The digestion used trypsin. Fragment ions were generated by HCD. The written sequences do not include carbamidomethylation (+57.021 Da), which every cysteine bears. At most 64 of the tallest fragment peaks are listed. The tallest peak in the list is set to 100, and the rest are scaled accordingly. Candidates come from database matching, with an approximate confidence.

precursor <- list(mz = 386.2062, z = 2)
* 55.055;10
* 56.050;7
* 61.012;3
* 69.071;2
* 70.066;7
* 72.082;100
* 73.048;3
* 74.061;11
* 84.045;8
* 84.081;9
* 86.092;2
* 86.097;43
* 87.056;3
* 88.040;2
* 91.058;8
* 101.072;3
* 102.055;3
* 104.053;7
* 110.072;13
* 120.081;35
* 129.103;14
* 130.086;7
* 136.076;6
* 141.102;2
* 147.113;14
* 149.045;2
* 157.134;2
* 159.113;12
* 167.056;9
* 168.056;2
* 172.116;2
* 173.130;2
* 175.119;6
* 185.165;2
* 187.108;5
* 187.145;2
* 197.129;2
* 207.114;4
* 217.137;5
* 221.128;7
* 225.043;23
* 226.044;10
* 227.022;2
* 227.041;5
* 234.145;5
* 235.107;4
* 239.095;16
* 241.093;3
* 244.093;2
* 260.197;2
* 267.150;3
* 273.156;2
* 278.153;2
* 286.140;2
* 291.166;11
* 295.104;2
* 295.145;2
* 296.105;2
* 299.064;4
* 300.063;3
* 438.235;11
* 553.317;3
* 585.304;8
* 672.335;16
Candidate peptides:
1) VSFFGSK [near certain]
Molecular formula: C37H54N8O10; Theoretical neutral mass: 770.3963 Da; Mass error: +2.0 ppm; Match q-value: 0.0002; Neutral mass: 770.398 Da
Ion assignments:
72.082 → Imm-V
84.081 → Imm-K-NH3
120.081 → Imm-F
129.103 → y1-H2O
130.086 → y1-NH3
147.113 → y1
159.113 → a2
187.108 → b2
207.114 → internal SF-CO
234.145 → y2
235.107 → internal SF
267.150 → internal FF-CO
273.156 → y3-H2O
291.166 → y3
295.145 → internal FF
438.235 → y4
585.304 → y5
672.335 → y6